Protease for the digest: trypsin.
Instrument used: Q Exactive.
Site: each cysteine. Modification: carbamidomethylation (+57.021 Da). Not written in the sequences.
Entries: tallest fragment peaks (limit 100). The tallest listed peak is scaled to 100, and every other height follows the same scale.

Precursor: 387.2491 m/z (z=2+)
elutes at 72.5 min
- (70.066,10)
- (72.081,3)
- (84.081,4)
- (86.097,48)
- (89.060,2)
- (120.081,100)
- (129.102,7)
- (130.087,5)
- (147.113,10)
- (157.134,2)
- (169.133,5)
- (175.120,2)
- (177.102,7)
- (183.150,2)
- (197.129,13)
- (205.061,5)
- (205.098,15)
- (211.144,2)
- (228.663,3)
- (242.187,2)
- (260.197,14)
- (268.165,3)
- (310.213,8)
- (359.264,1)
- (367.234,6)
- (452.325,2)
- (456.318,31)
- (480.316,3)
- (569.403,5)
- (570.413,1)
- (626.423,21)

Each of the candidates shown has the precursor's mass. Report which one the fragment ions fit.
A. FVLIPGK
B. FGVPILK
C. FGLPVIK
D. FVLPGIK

Best fit: C
Series b and y, matched ions: 2 for A, 5 for B, 8 for C and 3 for D.

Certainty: confident
Ions assigned:
* 120.081 = immonium F
* 86.097 = immonium L/I
* 456.318 = y4+
* 626.423 = y6+
* 205.098 = b2+
* 260.197 = y2+
* 197.129 = int(PV)
* 70.066 = immonium P
* 147.113 = y1+
* 310.213 = int(LPV)
* 177.102 = a2+
* 129.102 = y1-H2O+
* 367.234 = int(GLPV)
* 169.133 = int(PV-CO)
* 569.403 = y5+
* 130.087 = y1-NH3+
* 84.081 = immonium K-NH3
* 72.081 = immonium V
* 228.663 = y4++
* 268.165 = int(GLP)
* 183.150 = int(LP-CO)
* 211.144 = int(LP)
* 242.187 = y2-H2O+
* 359.264 = y3+